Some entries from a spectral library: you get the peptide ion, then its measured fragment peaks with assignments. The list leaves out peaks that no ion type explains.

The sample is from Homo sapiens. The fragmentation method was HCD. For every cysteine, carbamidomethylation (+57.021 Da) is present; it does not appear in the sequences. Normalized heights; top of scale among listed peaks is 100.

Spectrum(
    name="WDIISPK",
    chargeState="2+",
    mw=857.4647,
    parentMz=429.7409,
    m_z=np.array([129.10,130.09,147.11,157.10,159.09,185.09,201.12,226.16,229.12,244.17,302.12,313.19,331.20,342.21,421.23,426.27,444.28,557.37,672.40]),
    I=np.array([24,13,24,7,80,6,16,27,12,100,19,5,66,8,7,12,20,32,57]),
    label=["y1-18","y1-17","y1","internal SP-28","imm. W","internal SP","internal IS","y2-18","internal DI","y2","b2","y3-18","y3","internal DII","precursor-17(2+)","y4-18","y4","y5","y6"]
)
How sure: firm, 99%

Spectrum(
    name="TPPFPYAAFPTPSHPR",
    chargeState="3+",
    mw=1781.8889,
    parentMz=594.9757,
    m_z=np.array([120.08,171.12,199.11,272.18,297.17,332.16,342.19,396.22,403.20,496.27,522.28,593.32,670.85,694.37,756.38,773.41,774.39,791.43,827.42,845.43,938.49,992.50]),
    I=np.array([63,38,19,9,23,9,9,16,10,9,9,89,12,14,10,17,21,100,15,28,14,14]),
    label=["imm. F","a2","b2","y2","y5(2+)","internal PYA","internal PPF","y7(2+)","internal PYAA","y4","b5-18","y5","y12(2+)","y6","b14(2+)","y7-18","b7","y7","b8-18","b8","y8","b9"]
)
How sure: firm, 99%